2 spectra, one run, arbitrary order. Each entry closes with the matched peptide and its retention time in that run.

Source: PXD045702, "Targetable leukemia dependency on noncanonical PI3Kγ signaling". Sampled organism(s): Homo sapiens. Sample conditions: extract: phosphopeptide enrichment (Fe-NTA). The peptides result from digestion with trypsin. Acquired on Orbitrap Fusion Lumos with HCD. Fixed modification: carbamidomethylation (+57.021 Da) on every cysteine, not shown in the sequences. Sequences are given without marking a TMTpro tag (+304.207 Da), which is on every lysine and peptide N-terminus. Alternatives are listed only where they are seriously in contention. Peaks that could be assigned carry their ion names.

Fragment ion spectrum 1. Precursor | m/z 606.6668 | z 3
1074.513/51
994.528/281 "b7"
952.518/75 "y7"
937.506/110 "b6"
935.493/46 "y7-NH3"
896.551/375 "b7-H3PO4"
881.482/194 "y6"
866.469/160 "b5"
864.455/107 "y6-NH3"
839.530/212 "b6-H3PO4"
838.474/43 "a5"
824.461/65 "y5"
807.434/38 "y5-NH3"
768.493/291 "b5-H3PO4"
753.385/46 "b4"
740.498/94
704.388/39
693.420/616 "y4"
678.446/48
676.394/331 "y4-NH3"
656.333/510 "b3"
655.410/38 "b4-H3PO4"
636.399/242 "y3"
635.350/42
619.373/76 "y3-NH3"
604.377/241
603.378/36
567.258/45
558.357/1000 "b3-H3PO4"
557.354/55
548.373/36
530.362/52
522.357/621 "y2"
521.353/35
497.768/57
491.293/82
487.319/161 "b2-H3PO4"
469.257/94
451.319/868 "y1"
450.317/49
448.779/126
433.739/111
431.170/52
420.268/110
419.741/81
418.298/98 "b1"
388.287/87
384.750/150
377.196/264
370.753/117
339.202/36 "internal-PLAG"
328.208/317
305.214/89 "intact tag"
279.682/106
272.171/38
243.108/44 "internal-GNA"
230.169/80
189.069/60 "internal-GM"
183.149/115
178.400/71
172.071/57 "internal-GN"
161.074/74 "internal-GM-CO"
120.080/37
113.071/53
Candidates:
- LS(ph)APLAGMGNAK, probability 99%
RT: 76.5 min

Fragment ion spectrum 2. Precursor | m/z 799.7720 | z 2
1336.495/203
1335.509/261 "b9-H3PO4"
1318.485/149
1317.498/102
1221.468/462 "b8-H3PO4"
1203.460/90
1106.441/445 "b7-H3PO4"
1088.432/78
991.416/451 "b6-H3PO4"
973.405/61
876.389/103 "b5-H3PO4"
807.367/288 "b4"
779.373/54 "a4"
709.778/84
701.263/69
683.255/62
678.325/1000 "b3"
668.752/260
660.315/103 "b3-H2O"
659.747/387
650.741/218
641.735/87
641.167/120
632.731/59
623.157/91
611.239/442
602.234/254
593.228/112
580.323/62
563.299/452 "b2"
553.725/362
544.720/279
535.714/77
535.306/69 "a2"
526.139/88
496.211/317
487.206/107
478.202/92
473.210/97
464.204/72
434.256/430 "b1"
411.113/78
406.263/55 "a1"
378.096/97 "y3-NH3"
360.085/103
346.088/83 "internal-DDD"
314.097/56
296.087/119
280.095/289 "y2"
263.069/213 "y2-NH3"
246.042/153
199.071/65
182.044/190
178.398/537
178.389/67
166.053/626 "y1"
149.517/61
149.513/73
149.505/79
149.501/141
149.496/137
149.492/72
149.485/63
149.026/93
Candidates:
- EEDES(ph)DDDNM(ox), probability 99%
RT: 8.4 min